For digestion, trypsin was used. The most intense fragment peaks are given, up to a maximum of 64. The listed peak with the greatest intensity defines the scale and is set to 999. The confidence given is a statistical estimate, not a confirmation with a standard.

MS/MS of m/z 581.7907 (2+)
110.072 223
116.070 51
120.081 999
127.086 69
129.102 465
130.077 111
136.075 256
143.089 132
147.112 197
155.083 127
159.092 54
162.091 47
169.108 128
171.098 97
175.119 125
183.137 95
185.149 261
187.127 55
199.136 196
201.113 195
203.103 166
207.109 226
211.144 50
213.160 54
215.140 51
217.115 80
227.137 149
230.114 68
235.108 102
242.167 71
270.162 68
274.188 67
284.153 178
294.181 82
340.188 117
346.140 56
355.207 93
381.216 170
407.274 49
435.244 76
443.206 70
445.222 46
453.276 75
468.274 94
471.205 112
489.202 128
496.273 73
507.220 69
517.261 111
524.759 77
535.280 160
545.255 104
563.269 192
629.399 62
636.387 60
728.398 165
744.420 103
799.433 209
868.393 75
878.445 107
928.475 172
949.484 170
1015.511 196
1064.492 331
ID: FSEAFSLSFK
Certainty: 0.50
Other contenders: FSEAFSISFK (confidence 0.50)
Fragment annotation (top candidate):
F immonium	120.081
y1-H2O	129.102
a2	207.109
y7	799.433
y1	147.112
y9	1015.511
y8	928.475
y3	381.216
y6	728.398
b2	235.108
y2	294.181
b3-H2O	346.140